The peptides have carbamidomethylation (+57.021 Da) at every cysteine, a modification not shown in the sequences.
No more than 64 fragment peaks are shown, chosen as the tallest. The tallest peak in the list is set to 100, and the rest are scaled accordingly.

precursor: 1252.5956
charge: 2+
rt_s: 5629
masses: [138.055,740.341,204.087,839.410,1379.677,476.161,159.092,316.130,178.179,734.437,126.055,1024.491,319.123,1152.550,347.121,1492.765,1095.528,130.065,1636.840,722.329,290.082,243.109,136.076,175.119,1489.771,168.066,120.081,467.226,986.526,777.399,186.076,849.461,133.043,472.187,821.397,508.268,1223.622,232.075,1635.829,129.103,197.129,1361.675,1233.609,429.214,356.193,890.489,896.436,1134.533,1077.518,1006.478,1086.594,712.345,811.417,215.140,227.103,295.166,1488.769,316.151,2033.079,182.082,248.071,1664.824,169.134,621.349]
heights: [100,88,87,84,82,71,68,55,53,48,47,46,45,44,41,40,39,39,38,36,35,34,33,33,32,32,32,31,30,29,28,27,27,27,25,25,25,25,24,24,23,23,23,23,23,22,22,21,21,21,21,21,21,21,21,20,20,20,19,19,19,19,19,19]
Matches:
1. ECISIHVGQAGVQIGNACWELY: confident, 99%
Modifications: only the fixed ones; Elemental formula: C109H166N30O34S2; Monoisotopic mass: 2503.1624 Da; Precursor mass error: +5.7 ppm; Backbone bonds with an ion: 11 of 21; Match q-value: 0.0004; Neutral mass: 2503.177 Da; Residues the ladder does not order: E1-C2, I3-H6, V12-Q13, G15-E20
Peak identities:
133.04	Imm-C(cam)
136.08	Imm-Y
159.09	Imm-W
182.08	y1
243.11	int. GNA
290.08	b2
295.17	y2
356.19	int. VGQA
429.21	int. WEL
472.19	b4-H2O
476.16	int. CWE
712.35	a6
722.33	b6-H2O
740.34	b6
811.42	a7
821.40	b7-H2O
839.41	b7
896.44	b8
1006.48	b9-H2O
1024.49	b9
1077.52	b10-H2O
1095.53	b10
1134.53	b11-H2O
1152.55	b11
1233.61	b12-H2O
1361.68	b13-H2O
1379.68	b13
1492.77	b14

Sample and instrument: Sample details: organism: Mus musculus; material: brain; treatment: untreated; extract: MAX glycopeptide enrichment. For digestion, trypsin was used. Measured on Orbitrap Fusion Lumos (HCD).